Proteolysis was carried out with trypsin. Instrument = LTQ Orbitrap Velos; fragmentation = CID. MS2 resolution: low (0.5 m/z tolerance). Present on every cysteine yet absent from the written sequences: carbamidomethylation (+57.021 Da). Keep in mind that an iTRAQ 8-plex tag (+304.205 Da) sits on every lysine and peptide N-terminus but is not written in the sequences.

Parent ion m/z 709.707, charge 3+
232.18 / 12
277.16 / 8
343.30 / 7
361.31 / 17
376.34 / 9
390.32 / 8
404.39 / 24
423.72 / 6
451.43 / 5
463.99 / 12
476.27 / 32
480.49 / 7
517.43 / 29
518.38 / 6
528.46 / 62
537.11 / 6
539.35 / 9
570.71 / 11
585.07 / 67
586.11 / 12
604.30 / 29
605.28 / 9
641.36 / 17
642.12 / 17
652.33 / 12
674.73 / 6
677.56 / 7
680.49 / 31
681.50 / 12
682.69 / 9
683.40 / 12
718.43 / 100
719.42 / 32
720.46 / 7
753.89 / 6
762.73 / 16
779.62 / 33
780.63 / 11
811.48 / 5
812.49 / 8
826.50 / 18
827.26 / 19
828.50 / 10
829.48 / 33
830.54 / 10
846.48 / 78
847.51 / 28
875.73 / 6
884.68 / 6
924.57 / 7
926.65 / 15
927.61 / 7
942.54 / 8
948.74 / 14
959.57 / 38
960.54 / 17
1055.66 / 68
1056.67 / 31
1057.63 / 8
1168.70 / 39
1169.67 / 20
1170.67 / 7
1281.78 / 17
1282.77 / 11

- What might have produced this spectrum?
  VLYVM(ox)ELLQNQDEGR (very high, 99%)

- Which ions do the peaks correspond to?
  232.18  y2
343.30  y3-H2O
361.31  y3
376.34  a1
390.32  b4++
404.39  b1
423.72  y7++
463.99  b5++
476.27  y4
480.49  y8++
517.43  b2
518.38  b2 M+1
537.11  y9++
585.07  b7++
604.30  y5
605.28  y5 M+1
641.36  b8++
680.49  b3
681.50  b3 M+1
718.43  y6
719.42  y6 M+1
762.73  b10++
779.62  b4
780.63  b4 M+1
826.50  b11++
846.48  y7
847.51  y7 M+1
926.65  b5
927.61  b5 M+1
942.54  y8-NH3
948.74  b13++
959.57  y8
960.54  y8 M+1
1055.66  b6
1056.67  b6 M+1
1168.70  b7
1169.67  b7 M+1
1281.78  b8
1282.77  b8 M+1

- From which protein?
  Enhancer of mRNA-decapping protein 4 (Edc4, Q3ZAV8, Rattus norvegicus), residues 430 to 444.